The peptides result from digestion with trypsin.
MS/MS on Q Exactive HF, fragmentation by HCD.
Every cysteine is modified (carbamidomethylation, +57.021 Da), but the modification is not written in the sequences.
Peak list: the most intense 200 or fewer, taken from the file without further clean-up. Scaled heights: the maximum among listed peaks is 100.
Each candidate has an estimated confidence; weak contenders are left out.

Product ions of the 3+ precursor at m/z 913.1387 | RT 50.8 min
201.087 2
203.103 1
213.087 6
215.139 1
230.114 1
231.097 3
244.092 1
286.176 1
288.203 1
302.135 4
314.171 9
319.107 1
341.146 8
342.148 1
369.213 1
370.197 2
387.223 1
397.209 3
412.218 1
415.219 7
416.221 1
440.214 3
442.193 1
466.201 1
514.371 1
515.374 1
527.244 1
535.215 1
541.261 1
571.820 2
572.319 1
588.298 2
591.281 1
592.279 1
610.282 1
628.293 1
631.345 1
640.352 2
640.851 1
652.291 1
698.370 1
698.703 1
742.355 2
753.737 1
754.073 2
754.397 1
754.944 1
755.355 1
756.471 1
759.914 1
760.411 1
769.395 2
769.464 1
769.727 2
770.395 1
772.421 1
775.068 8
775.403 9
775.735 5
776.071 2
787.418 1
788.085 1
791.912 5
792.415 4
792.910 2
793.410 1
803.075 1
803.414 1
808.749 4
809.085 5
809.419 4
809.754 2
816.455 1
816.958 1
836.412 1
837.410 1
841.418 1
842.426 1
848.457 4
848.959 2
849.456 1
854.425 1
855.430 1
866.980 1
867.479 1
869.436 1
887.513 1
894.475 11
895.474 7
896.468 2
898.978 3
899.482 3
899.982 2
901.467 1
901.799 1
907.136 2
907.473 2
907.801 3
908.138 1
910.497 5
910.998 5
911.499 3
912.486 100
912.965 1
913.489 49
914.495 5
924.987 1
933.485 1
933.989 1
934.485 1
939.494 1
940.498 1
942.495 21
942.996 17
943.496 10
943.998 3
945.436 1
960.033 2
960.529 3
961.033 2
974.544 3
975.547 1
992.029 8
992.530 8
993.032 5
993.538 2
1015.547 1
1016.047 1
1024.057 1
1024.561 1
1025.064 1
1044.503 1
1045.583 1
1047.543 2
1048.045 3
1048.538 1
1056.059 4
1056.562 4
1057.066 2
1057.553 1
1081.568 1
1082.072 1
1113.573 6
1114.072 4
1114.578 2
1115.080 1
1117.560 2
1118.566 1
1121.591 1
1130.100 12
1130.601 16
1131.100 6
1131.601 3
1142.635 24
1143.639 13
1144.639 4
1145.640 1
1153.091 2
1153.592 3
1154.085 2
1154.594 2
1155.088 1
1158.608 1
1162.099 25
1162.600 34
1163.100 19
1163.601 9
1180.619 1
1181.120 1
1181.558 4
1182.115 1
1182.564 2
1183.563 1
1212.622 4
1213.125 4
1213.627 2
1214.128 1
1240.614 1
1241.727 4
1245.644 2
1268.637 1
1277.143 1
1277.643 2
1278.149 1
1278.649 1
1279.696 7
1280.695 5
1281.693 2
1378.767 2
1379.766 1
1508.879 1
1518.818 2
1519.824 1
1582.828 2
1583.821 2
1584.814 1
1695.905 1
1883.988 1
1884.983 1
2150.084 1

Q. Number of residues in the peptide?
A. Residues: 25.

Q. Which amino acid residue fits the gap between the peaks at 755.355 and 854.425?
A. Peak-to-peak difference 99.070; matches valine (V), residue mass 99.068.

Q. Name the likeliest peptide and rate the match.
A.
1) LAETPDQVSTLGM(+15.99)VHPASMQNLLLR | confident

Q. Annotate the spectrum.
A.
1162.600  y21++ iso1
1162.099  y21++
1142.635  y10
942.495  y17++
1163.100  y21++ iso2
942.996  y17++ iso1
1130.601  y21-CH4SO++ iso1
1143.639  y10 iso1
1130.100  y21-CH4SO++
943.496  y17++ iso2
1163.601  y21++ iso3
314.171  b3
341.146  int PDQ
992.029  y18++
992.530  y18++ iso1
415.219  b4
1279.696  y11
213.087  int PD
1113.573  y20++
1131.100  y21-CH4SO++ iso2
809.085  y22+++ iso1
910.497  y17-CH4SO++
791.912  y14++
1280.695  y11 iso1
910.998  y17-CH4SO++ iso1
993.032  y18++ iso2
1144.639  y10 iso2
1056.562  y19++ iso1
792.415  y14++ iso1
1114.072  y20++ iso1
809.419  y22+++ iso2
1056.059  y19++
808.749  y22+++
302.135  int AET
848.457  y15++
898.978  y16++
440.214  int PDQV
231.097  int ET
943.998  y17++ iso3
899.482  y16++ iso1
1131.601  y21-CH4SO++ iso3
1153.592  y21-H2O++ iso1
960.529  y18-CH4SO++ iso1
911.499  y17-CH4SO++ iso2
397.209  b4-H2O
907.801  precursor-H2O+++ iso2
1048.045  y19-NH3++ iso1
974.544  y8
1153.091  y21-H2O++
1582.828  y14
1047.543  y19-NH3++
1277.643  y23++ iso1
201.087  int AE
1154.085  y21-H2O++ iso2
1114.578  y20++ iso2
571.820  y10++
809.754  y22+++ iso3
960.033  y18-CH4SO++
961.033  y18-CH4SO++ iso2
907.136  precursor-H2O+++
899.982  y16++ iso2
640.352  y11++
1583.821  y14 iso1
907.473  precursor-H2O+++ iso1
1281.693  y11 iso2
792.910  y14++ iso2
1057.066  y19++ iso2
848.959  y15++ iso1
1154.594  y21-H2O++ iso3
993.538  y18++ iso3
1378.767  y12
1518.818  y14-CH4SO
416.221  b4 iso1
1045.583  y9
1081.568  y20-CH4SO++
1024.057  y19-CH4SO++
442.193  int TPDQ
286.176  a3
887.513  y7
933.989  y17-H2O++ iso1
1082.072  y20-CH4SO++ iso1
527.244  int PDQVS
1115.080  y20++ iso3
816.958  y15-CH4SO++ iso1
1584.814  y14 iso2
1519.824  y14-CH4SO iso1
1379.766  y12 iso1
849.456  y15++ iso2
867.479  y16-CH4SO++ iso1
933.485  y17-H2O++
387.223  a4
244.092  int DQ
755.355  b7
1048.538  y19-NH3++ iso2
866.980  y16-CH4SO++
854.425  b8
836.412  b8-H2O
203.103  int ET-CO
1277.143  y23++
1278.149  y23++ iso2
342.148  int PDQ iso1
1024.561  y19-CH4SO++ iso1
288.203  y2
816.455  y15-CH4SO++
1884.983  y17 iso1
514.371  y4
855.430  b8 iso1
756.471  y6
1278.649  y23++ iso3
793.410  y14++ iso3
908.138  precursor-H2O+++ iso3
640.851  y11++ iso1
754.397  y13-H2O++
572.319  y10++ iso1
215.139  int TL
1883.988  y17
628.293  int PDQVST
760.411  y14-CH4SO++ iso1
837.410  b8-H2O iso1
1695.905  y15
631.345  y11-H2O++
515.374  y4 iso1
1025.064  y19-CH4SO++ iso2
1145.640  y10 iso3
1268.637  y23-NH3++
759.914  y14-CH4SO++
975.547  y8 iso1
934.485  y17-H2O++ iso2